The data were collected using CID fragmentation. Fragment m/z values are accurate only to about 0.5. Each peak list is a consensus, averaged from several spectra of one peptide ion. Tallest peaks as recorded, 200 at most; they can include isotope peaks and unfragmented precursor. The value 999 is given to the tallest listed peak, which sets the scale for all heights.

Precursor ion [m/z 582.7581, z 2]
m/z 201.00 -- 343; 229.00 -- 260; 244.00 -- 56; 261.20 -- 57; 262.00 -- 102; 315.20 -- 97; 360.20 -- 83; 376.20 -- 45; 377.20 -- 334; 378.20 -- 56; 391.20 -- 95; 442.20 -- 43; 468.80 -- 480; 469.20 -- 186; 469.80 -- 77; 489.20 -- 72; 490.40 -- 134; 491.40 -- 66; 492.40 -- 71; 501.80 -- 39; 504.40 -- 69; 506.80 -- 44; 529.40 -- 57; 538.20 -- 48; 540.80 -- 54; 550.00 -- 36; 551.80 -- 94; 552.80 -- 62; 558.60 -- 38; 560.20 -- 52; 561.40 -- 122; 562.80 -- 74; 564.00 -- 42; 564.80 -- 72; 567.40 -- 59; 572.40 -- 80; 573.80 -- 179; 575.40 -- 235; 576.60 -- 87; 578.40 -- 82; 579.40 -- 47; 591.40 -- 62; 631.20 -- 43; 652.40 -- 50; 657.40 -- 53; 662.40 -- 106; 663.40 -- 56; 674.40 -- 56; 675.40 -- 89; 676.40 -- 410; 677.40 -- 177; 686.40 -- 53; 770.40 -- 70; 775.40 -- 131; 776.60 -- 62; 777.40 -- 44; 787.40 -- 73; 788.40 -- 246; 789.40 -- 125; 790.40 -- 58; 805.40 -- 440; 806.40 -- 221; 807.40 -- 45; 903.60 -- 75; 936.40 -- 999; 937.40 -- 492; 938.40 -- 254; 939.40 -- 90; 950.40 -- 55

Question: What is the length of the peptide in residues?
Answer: Its length is 10 residues.

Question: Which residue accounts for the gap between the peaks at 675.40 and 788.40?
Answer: The gap equals 113.00 and corresponds to leucine or isoleucine (L/I), which has a residue mass of 113.08.

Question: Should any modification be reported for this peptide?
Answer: No, none.

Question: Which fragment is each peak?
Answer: 360.20 is b3, 377.20 is y3, 378.20 is y3 iso1, 468.80 is y8++, 489.20 is b4, 490.40 is y4, 561.40 is y5, 573.80 is precursor-H2O++, 675.40 is b6, 676.40 is y6, 677.40 is y6 iso1, 770.40 is b7-H2O, 787.40 is y7-H2O, 788.40 is b7, 789.40 is b7 iso1, 805.40 is y7, 806.40 is y7 iso1, 936.40 is y8, 937.40 is y8 iso1

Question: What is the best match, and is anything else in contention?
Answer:
1. DIMEDAIDDK (confidence 99%)